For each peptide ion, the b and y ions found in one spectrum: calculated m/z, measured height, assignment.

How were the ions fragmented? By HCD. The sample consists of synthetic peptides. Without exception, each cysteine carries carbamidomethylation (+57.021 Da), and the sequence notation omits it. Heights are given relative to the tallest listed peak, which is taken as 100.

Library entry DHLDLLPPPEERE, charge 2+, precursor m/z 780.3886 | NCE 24
```
148.060/0.3 (y1)
253.093/11.0 (b2)
304.162/0.7 (y2)
366.177/8.9 (b3)
427.206/0.3 (y7 2+)
433.204/1.8 (y3)
481.204/9.3 (b4)
594.288/27.1 (b5)
659.299/1.4 (y5)
706.862/0.9 (b12 2+)
707.372/65.2 (b6)
722.875/2.2 (y12 2+)
756.352/6.1 (y6)
804.425/3.1 (b7)
853.405/100.0 (y7)
901.478/0.4 (b8)
966.489/11.1 (y8)
1079.573/3.3 (y9)
1194.600/5.5 (y10)
1307.684/3.1 (y11)
```

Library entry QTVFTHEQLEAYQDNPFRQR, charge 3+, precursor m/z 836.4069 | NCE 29
```
175.119/8.3 (y1)
230.114/20.4 (b2)
329.182/9.0 (b3)
352.204/6.3 (y5 2+)
409.225/60.4 (y6 2+)
476.250/5.1 (b4)
612.299/3.8 (y9 2+)
647.818/16.8 (y10 2+)
712.339/5.5 (y11 2+)
768.881/12.3 (y12 2+)
817.443/16.7 (y6)
832.911/37.9 (y13 2+)
897.432/66.7 (y14 2+)
932.470/4.3 (y7)
965.961/89.6 (y15 2+)
1016.485/91.0 (y16 2+)
1084.542/5.1 (b9)
1090.019/100.0 (y17 2+)
1139.554/55.9 (y18 2+)
1190.078/8.0 (y19 2+)
1213.585/5.9 (b10)
```

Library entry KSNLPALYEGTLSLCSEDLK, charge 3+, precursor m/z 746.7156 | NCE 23
```
147.113/8.5 (y1)
260.197/10.1 (y2)
375.224/7.6 (y3)
376.168/3.4 (y6 2+)
432.710/6.6 (y7 2+)
443.261/21.3 (b4)
444.253/6.9 (b8 2+)
476.226/7.0 (y8 2+)
504.266/6.3 (y4)
508.774/6.4 (b9 2+)
532.768/11.8 (y9 2+)
537.285/5.4 (b10 2+)
583.292/3.1 (y10 2+)
587.809/20.3 (b11 2+)
591.298/20.3 (y5)
611.351/6.8 (b6)
611.803/5.3 (y11 2+)
644.351/9.5 (b12 2+)
676.324/1.8 (y12 2+)
687.867/15.7 (b13 2+)
724.435/30.5 (b7)
744.409/4.1 (b14 2+)
751.329/55.1 (y6)
757.856/6.1 (y13 2+)
824.424/3.0 (b15 2+)
864.413/37.7 (y7)
887.499/17.0 (b8)
898.443/6.6 (y16 2+)
932.461/3.9 (b17 2+)
951.445/100.0 (y8)
989.975/3.7 (b18 2+)
1016.541/12.7 (b9)
1046.517/3.5 (b19 2+)
1064.529/18.9 (y9)
1073.563/7.5 (b10)
1165.577/4.5 (y10)
1174.610/15.8 (b11)
1222.598/11.4 (y11)
1287.694/6.3 (b12)
1351.641/3.8 (y12)
1374.726/1.3 (b13)
```

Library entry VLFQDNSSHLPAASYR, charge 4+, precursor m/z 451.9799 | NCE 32
```
175.119/20.3 (y1)
213.160/38.1 (b2)
332.674/14.7 (y6 2+)
338.182/14.2 (y2)
360.228/2.6 (b3)
425.214/25.5 (y3)
457.746/3.0 (y8 2+)
496.251/25.0 (y4)
514.743/5.1 (b9 2+)
567.289/14.3 (y5)
601.799/4.3 (y11 2+)
659.313/10.9 (y12 2+)
664.341/100.0 (y6)
723.342/4.9 (y13 2+)
777.425/11.3 (y7)
914.484/2.6 (y8)
1141.564/2.0 (b10)
```

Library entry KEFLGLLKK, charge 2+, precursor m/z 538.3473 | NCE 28
```
147.113/39.8 (y1)
258.145/10.4 (b2)
275.208/20.1 (y2)
388.292/9.2 (y3)
405.213/8.0 (b3)
465.295/5.0 (b8 2+)
474.300/9.3 (y8 2+)
501.376/2.5 (y4)
518.297/12.3 (b4)
558.397/28.5 (y5)
575.319/2.2 (b5)
671.481/18.9 (y6)
688.403/19.6 (b6)
801.487/41.8 (b7)
818.550/86.1 (y7)
929.582/37.9 (b8)
947.592/100.0 (y8)
```

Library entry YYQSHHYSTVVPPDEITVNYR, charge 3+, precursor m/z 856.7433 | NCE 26
```
455.193/1.0 (b3)
533.722/1.7 (b8 2+)
553.777/5.1 (y9 2+)
584.246/8.2 (b9 2+)
602.304/100.0 (y10 2+)
633.781/14.1 (b10 2+)
652.341/3.4 (y5)
683.315/11.6 (b11 2+)
731.841/1.2 (b12 2+)
765.425/2.4 (y6)
816.342/1.5 (b6)
894.468/2.4 (y7)
979.406/3.2 (b7)
1009.495/3.4 (y8)
1066.438/1.3 (b8)
1106.548/11.4 (y9)
1167.485/1.6 (b9)
1203.600/37.5 (y10)
1266.554/5.5 (b10)
1302.669/2.6 (y11)
1365.622/22.8 (b11)
```

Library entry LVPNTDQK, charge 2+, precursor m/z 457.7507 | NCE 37
```
147.113/100.0 (y1)
213.160/26.7 (b2)
275.171/57.4 (y2)
351.674/43.5 (y6 2+)
390.198/19.9 (y3)
491.246/38.4 (y4)
605.289/69.4 (y5)
702.342/82.9 (y6)
```

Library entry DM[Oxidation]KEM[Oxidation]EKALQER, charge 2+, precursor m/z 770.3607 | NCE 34
```
175.119/57.1 (y1)
263.070/46.0 (b2)
304.162/17.1 (y2)
432.220/30.1 (y3)
520.207/24.3 (b4)
545.304/43.2 (y4)
575.282/18.4 (y9 2+)
616.341/78.3 (y5)
639.330/100.0 (y10 2+)
712.847/82.6 (y11 2+)
744.436/71.0 (y6)
873.479/49.6 (y7)
1020.514/30.9 (y8)
1149.557/36.8 (y9)
```

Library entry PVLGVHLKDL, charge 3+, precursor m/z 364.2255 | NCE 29
```
132.102/36.6 (y1)
188.116/0.4 (y3 2+)
197.128/100.0 (b2)
247.129/26.8 (y2)
302.184/18.6 (b6 2+)
310.213/15.6 (b3)
313.187/62.2 (y5 2+)
358.726/3.4 (b7 2+)
362.721/15.6 (y6 2+)
367.234/42.5 (b4)
375.224/50.0 (y3)
391.232/61.3 (y7 2+)
422.774/5.7 (b8 2+)
447.774/68.8 (y8 2+)
466.302/12.2 (b5)
480.287/3.9 (b9 2+)
488.308/29.2 (y4)
497.308/13.5 (y9 2+)
603.361/8.1 (b6)
625.367/35.4 (y5)
716.445/2.6 (b7)
724.435/4.2 (y6)
781.457/73.5 (y7)
894.541/11.9 (y8)
```

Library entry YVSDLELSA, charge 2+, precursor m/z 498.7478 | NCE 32
```
177.087/100.0 (y2)
263.139/16.6 (b2)
290.171/8.3 (y3)
350.171/4.5 (b3)
465.198/13.8 (b4)
578.282/9.6 (b5)
707.325/26.9 (b6)
```

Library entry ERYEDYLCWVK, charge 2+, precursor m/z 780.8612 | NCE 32
```
147.113/62.3 (y1)
246.181/45.1 (y2)
286.151/10.1 (b2)
428.677/3.7 (b6 2+)
432.261/26.1 (y3)
449.214/2.3 (b3)
485.219/11.4 (b7 2+)
565.235/12.0 (b8 2+)
578.257/8.3 (b4)
592.291/21.1 (y4)
658.274/6.4 (b9 2+)
693.284/63.8 (b5)
705.375/5.5 (y5)
716.340/26.4 (y10 2+)
856.347/39.0 (b6)
868.439/24.2 (y6)
969.431/69.2 (b7)
983.466/7.7 (y7)
1129.462/100.0 (b8)
1275.571/7.8 (y9)
1315.541/54.2 (b9)
1414.610/26.3 (b10)
```

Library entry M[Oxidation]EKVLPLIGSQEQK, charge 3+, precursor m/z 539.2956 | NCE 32
```
147.113/5.5 (y1)
275.171/8.6 (y2)
277.085/2.0 (b2)
309.170/0.6 (b5 2+)
310.156/0.7 (y5 2+)
338.667/0.9 (y6 2+)
357.696/21.7 (b6 2+)
395.209/3.8 (y7 2+)
404.214/4.8 (y3)
405.180/2.5 (b3)
414.238/4.9 (b7 2+)
470.780/0.5 (b8 2+)
500.277/3.4 (y9 2+)
504.249/7.0 (b4)
532.273/3.8 (y4)
617.333/25.0 (b5)
619.305/15.2 (y5)
676.326/100.0 (y6)
714.385/9.0 (b6)
789.410/37.6 (y7)
827.470/54.3 (b7)
902.494/6.8 (y8)
940.554/2.2 (b8)
999.547/2.4 (y9)
```

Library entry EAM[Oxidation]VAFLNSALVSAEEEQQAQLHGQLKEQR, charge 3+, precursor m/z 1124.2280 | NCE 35
```
175.119/65.8 (y1)
201.087/39.6 (b2)
303.178/33.7 (y2)
348.122/78.7 (b3)
432.220/24.2 (y3)
447.191/30.3 (b4)
498.273/8.9 (y8 2+)
518.228/24.8 (b5)
560.315/35.7 (y4)
665.296/20.8 (b6)
673.399/21.1 (y5)
858.479/100.0 (y7)
911.464/11.6 (y15 2+)
995.538/72.1 (y8)
1055.020/35.1 (y18 2+)
1104.554/33.6 (y19 2+)
1108.622/48.0 (y9)
1161.096/21.4 (y20 2+)
1196.614/18.2 (y21 2+)
1236.681/17.2 (y10)
1240.130/21.2 (y22 2+)
1297.152/74.4 (y23 2+)
1307.718/34.7 (y11)
1353.694/30.8 (y24 2+)
1435.776/25.7 (y12)
1462.747/32.7 (y26 2+)
1534.753/14.2 (b28 2+)
```

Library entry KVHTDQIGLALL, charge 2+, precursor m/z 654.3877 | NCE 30
```
132.102/7.9 (y1)
228.171/1.6 (b2)
245.186/39.7 (y2)
316.223/3.3 (y3)
355.185/2.0 (b6 2+)
365.230/5.7 (b3)
411.727/5.3 (b7 2+)
440.238/36.7 (b8 2+)
466.277/3.3 (b4)
496.780/79.1 (b9 2+)
532.298/100.0 (b10 2+)
581.304/7.0 (b5)
588.840/17.0 (b11 2+)
709.363/6.2 (b6)
822.447/14.7 (b7)
879.468/30.1 (b8)
992.552/26.4 (b9)
1063.589/70.1 (b10)
1080.605/1.7 (y10)
1176.674/4.6 (b11)
```